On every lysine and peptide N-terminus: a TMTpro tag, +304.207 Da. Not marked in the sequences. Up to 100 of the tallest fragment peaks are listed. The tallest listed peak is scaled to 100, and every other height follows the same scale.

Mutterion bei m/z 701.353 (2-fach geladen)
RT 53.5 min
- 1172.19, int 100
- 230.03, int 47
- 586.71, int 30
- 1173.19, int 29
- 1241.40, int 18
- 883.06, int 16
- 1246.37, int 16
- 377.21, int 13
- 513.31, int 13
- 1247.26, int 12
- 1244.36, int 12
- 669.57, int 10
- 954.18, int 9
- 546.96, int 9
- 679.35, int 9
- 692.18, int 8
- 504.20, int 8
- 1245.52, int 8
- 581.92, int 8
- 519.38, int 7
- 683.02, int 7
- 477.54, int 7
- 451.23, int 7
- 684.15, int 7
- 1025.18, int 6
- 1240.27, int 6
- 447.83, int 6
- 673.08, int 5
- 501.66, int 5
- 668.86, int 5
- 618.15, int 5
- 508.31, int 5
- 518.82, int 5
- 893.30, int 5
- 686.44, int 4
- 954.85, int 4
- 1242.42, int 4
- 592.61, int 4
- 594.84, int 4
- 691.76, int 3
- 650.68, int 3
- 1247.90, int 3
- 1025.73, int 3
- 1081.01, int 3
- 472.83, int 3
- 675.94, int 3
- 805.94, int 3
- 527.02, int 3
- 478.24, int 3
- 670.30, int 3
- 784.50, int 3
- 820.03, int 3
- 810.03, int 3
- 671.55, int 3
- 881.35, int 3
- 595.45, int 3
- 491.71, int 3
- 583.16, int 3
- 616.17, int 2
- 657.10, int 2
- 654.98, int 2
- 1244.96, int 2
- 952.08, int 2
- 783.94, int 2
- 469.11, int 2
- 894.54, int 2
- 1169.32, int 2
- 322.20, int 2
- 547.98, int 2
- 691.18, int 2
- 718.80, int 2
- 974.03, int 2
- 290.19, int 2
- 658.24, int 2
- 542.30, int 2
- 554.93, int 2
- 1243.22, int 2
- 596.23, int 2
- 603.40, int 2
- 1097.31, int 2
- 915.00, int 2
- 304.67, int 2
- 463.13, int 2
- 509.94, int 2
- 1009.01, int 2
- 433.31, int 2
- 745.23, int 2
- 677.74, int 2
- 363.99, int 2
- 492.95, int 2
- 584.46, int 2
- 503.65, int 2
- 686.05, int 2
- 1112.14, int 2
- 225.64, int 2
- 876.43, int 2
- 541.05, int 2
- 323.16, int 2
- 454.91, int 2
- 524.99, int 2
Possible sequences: {"GGYTTVAAM[Oxidation]PN": 0.99}
Modifications: oxidation on M9; Chemical formula: C54[13C]7H97N13[15N]2O20S; Share of listed intensity explained: 41%; Measured neutral mass: 1400.691 Da; Peptide ends: one end was not made by the enzyme; Order not shown by the fragments: G1-Y3, T5-V6, P10-N11
Annotated peaks:
1172.19 b9
230.03 y2
1173.19 b9+i
1241.40 a10
883.06 b6
954.18 b7
581.92 b3
683.02 b4
1025.18 b8
447.83 y4
518.82 y5
820.03 y8
654.98 a4

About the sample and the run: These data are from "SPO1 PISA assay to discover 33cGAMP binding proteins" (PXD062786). The sample analysed here came from Bacillus phage SPO1. Enzyme used for proteolysis: trypsin. The fragmentation method was CID, and the measurements were made on Orbitrap Eclipse. Fragment m/z values are accurate only to about 0.5.